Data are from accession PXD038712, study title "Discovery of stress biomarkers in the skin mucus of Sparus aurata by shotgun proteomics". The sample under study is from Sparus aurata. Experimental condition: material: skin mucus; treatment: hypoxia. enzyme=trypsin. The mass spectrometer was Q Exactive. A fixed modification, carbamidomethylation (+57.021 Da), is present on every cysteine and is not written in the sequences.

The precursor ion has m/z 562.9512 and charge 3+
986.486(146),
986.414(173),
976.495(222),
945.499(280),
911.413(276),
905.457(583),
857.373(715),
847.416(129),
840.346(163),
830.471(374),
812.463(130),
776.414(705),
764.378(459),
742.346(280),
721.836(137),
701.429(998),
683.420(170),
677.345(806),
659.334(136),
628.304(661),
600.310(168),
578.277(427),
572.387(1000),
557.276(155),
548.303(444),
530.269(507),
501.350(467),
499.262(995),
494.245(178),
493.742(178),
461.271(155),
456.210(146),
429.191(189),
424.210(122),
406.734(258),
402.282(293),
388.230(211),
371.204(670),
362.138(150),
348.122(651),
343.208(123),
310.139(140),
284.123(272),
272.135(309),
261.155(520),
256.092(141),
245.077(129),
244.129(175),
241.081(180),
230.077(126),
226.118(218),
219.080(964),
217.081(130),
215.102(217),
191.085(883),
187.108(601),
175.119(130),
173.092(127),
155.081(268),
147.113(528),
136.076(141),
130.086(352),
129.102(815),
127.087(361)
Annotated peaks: 572.387 (y5); 701.429 (y6); 499.262 (b4); 129.102 (y1-H2O); 857.373 (b7); 371.204 (b3); 628.304 (b5); 187.108 (int DV-CO); 147.113 (y1); 530.269 (y9++); 501.350 (y4); 830.471 (y7); 130.086 (y1-NH3); 272.135 (b2); 402.282 (y3); 742.346 (b6); 945.499 (y8); 406.734 (y7-H2O++); 215.102 (int DV); 429.191 (b7++); 986.414 (b8); 683.420 (y6-H2O); 600.310 (a5); 840.346 (b7-NH3); 557.276 (precursor-NH3+++); 812.463 (y7-H2O); 217.081 (int DE-CO); 245.077 (int DE); 230.077 (int ND); 343.208 (a3)
Matches: {"RDVQENDEEAVRVK": "99%"}
Mods: none; Backbone bonds with an ion: 11 of 13; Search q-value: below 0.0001; Neutral mass: 1685.832 Da; Residues the ladder does not order: R1-D2, R12-V13
Further peaks fit a co-eluting peptide: M(+15.99)AEVESSINK (2+, m/z 562.27): 219.080 (b2); 261.155 (y2); 348.122 (b3); 461.271 (y4); 548.303 (y5); 677.345 (y6); 776.414 (y7); 905.457 (y8); 976.495 (y9)